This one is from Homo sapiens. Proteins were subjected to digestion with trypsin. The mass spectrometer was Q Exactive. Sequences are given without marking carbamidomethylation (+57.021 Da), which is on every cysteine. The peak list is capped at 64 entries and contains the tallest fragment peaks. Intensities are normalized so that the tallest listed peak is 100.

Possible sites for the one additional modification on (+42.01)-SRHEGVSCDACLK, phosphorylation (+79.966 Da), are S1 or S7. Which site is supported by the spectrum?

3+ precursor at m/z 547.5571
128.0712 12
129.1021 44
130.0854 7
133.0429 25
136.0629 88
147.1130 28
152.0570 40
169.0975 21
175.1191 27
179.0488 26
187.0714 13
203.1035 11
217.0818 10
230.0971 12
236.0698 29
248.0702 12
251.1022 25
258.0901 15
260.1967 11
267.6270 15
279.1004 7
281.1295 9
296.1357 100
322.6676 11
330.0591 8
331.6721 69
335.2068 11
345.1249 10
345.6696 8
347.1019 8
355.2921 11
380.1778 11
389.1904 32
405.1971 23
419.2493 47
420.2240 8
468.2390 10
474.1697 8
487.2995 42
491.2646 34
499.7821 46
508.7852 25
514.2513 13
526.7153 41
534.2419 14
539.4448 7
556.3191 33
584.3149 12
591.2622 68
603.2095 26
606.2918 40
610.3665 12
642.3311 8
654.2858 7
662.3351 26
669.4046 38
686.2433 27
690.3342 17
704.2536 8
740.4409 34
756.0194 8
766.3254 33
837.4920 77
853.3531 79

Compatible with b5²⁺ at 345.1249 and y7 at 853.3531: S1. Not compatible: S7. The site is S1, and the peptide is written (+42.01)-S(+79.97)RHEGVSCDACLK.

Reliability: very strong, 99%
What each peak is:
296.1357: b5-H3PO4²⁺
853.3531: y7
591.2622: b5-H3PO4
129.1021: y1-H2O
526.7153: b9-H3PO4²⁺
606.2918: y5
491.2646: y4
766.3254: y6
389.1904: b7-H3PO4²⁺
147.1130: y1
133.0429: immonium C(cam)
405.1971: b3-H3PO4
690.3342: b6-H3PO4
267.6270: b4-H3PO4²⁺
534.2419: b4-H3PO4
260.1967: y2
203.1035: b3-H3PO4²⁺
345.1249: b5²⁺
347.1019: internal-CDA
345.6696: b6-H3PO4²⁺
420.2240: y3
130.0854: y1-NH3